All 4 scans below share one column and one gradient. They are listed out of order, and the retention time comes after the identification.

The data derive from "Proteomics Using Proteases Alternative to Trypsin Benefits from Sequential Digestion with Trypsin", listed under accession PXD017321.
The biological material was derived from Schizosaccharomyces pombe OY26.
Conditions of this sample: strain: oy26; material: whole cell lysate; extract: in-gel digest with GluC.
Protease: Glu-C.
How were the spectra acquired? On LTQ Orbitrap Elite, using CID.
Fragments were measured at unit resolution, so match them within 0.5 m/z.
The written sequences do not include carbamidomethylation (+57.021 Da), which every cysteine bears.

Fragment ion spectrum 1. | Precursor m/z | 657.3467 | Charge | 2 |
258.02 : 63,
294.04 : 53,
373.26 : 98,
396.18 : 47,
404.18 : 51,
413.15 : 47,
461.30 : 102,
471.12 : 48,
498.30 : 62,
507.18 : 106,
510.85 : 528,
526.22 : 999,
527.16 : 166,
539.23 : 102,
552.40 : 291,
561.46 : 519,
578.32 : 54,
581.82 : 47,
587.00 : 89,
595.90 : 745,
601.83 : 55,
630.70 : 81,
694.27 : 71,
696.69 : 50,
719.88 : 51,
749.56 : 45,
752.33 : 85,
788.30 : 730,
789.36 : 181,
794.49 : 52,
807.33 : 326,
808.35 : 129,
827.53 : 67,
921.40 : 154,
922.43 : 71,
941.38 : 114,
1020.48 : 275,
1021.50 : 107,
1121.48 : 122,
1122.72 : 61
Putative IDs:
1. HGFAIPAINVTSS [very high, 99%]
Fragment annotation: b5 526.22, b12-H2O^2 595.90, y8 788.30, b10^2 510.85, b11^2 561.46, b8 807.33, b11-H2O^2 552.40, b10 1020.48, b5 isotope 527.16, b9 921.40, b8 isotope 808.35, b11 1121.48, b10 isotope 1021.50, y5 507.18, b9^2 461.30, b7 694.27, b9 isotope 922.43, a5 498.30, y3 294.04, b8^2 404.18, b4 413.15
RT: 92.9 min

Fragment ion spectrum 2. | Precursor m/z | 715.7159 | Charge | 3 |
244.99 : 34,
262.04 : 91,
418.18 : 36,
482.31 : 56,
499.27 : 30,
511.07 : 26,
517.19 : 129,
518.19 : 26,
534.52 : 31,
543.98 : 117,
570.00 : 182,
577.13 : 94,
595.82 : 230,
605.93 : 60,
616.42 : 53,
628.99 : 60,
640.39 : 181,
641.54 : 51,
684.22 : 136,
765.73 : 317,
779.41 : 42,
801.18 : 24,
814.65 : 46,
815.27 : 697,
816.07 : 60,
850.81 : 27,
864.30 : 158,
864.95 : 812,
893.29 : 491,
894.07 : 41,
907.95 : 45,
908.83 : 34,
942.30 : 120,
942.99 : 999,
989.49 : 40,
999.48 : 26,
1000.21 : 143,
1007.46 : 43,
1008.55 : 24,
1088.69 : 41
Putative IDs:
1. RVIISAPSKDAPMYVVGVNE [very high, 99%]
Fragment annotation: b18^2 942.99, b16^2 864.95, b15^2 815.27, b17^2 893.29, b14^2 765.73, b17^3 595.82, b11^2 570.00, b6 640.39, b13^2 684.22, y5 517.19, b15^3 543.98, y2 262.04, b4 482.31, y6 616.42, b6 isotope 641.54, y9 1007.46, y7 779.41, y9-H2O 989.49, y4 418.18, y2-NH3 244.99, b10^2 534.52, y5-H2O 499.27, b19^2 999.48, y5 isotope 518.19, y9 isotope 1008.55
RT: 84.5 min

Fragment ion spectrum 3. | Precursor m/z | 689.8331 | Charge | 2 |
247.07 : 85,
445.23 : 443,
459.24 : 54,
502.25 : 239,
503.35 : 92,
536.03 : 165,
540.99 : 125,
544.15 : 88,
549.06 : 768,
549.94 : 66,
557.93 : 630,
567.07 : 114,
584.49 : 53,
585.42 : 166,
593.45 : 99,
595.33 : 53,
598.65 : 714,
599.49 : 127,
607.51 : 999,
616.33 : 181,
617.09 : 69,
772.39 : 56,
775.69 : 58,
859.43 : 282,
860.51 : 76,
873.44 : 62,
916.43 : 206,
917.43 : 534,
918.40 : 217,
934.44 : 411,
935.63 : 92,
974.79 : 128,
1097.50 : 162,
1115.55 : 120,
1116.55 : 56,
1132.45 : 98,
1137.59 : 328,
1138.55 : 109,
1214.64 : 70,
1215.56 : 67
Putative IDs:
1. QIYDSRGNPTVE [very high, 99%]
Fragment annotation: b11-H2O^2 or b5 607.51, b8-NH3 917.43, y4 445.23, b8 934.44, y10 1137.59, y8 859.43, b4-H2O 502.25, b8-NH3 isotope 918.40, b8-H2O 916.43, y6 616.33, b10-NH3 1115.55, b10^2 567.07, y10 isotope 1138.55, b10 1132.45, b8 isotope 935.63, b4-H2O isotope 503.35, y2 247.07, y8 isotope 860.51, b11-NH3 1214.64, b11-NH3 isotope 1215.56, y7 772.39, b10-NH3 isotope 1116.55
RT: 57.4 min

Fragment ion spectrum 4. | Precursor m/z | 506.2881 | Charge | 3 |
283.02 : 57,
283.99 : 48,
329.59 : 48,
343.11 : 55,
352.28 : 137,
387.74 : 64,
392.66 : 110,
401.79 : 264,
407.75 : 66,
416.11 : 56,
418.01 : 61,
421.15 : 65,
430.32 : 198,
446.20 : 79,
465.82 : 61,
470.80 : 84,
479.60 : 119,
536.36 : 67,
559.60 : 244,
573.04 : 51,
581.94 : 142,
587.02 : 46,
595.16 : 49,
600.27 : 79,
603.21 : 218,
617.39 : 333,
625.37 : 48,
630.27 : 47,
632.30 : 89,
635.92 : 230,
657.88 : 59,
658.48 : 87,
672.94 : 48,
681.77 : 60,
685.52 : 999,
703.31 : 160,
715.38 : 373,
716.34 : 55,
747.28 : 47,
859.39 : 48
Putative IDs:
1. M[+15.9949]RQTVAVGVIKAVE [very high, 99%]
Fragment annotation: y13^2 or b13^2 685.52, y7 715.38, b7^2 401.79, b12^2 635.92, b8^2 430.32, b6 703.31, b6^2 352.28, b9^2 479.60, b7-H2O^2 392.66, b5 632.30, y6 658.48, b9-H2O^2 470.80, b11^2 600.27, y4 446.20, b10^2 536.36, y8^2 407.75, y7 isotope 716.34, b8 859.39
RT: 64.7 min